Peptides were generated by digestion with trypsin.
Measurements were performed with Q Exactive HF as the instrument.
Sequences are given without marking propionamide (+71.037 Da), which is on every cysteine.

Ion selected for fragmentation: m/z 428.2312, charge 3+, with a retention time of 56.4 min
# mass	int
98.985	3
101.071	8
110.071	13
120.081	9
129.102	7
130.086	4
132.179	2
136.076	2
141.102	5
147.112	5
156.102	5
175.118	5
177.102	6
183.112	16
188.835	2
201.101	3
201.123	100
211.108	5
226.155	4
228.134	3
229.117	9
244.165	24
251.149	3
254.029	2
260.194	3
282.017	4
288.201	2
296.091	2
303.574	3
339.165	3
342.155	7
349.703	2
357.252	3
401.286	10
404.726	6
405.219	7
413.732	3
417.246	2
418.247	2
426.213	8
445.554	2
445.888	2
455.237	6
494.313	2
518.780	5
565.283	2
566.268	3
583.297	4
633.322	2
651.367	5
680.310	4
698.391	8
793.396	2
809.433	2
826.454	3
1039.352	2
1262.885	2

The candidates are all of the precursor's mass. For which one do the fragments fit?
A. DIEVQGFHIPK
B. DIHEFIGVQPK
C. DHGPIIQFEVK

DIEVQGFHIPK, option A. Matched b and y ions by option: 9 for A, 3 for B and 1 for C.

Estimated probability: 0.99
Labelled peaks:
ion	m/z
y1	147.112
y2	244.165
y3	357.252
y4	494.313
y6	698.391
y6 2+	349.703
y7	826.454
y7 2+	413.732
b2	229.117
y1-H2O	129.102
y1-NH3	130.086
y2-H2O	226.155
y7-NH3	809.433
y7-NH3 2+	405.219
y9-H2O 2+	518.780
b2-H2O	211.108
a2	201.123
int. VQ	228.134
int. HI	251.149
int. GFH	342.155
int. GFHI	455.237
Q immonium	101.071
H immonium	110.071
F immonium	120.081